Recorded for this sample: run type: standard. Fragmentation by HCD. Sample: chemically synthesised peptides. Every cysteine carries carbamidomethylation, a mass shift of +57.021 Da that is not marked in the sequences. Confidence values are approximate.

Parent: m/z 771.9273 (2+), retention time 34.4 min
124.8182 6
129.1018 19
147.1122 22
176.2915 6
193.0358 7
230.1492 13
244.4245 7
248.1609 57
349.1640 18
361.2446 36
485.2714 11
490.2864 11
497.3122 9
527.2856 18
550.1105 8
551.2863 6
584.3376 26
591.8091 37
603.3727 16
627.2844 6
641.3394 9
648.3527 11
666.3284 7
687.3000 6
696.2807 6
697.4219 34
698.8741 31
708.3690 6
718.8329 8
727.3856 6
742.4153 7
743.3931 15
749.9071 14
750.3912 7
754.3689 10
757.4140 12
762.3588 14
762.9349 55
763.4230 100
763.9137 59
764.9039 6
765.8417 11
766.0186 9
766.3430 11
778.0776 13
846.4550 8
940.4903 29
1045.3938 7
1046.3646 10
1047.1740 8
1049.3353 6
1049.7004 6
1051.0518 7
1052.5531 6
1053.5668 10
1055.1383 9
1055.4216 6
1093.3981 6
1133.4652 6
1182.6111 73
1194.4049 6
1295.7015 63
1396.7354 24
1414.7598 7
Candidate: RINLAENELEITK
Reliability: 0.99
Chemical formula: C66H115N19O23
Monoisotopic mass: 1541.8413 Da
Fragment ions: 129.1018 [y1-H2O], 147.1122 [y1], 230.1492 [y2-H2O], 248.1609 [y2], 361.2446 [y3], 490.2864 [y4], 497.3122 [b4], 527.2856 [b9++], 591.8091 [b10++], 603.3727 [y5], 648.3527 [b11++], 698.8741 [b12++], 762.9349 [precursor-H2O++], 763.4230 [precursor-NH3++], 846.4550 [y7], 940.4903 [b8], 1053.5668 [b9], 1182.6111 [b10], 1295.7015 [b11], 1396.7354 [b12]